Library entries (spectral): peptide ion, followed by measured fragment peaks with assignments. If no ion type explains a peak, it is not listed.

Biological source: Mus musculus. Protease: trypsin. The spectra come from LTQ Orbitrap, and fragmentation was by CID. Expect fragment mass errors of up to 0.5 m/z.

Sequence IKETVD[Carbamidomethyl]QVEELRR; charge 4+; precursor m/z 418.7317
[222.8,58] = y3^2
[286.3,176] = b5^2
[351.8,137] = y5^2
[368.1,339] = y8^3
[372.3,109] = b6^2
[465.4,768] = y7^2
[472.4,78] = b4
[520.4,369] = y12^3
[551.4,999] = y8^2
[571.3,111] = b5
Conf.: 0.90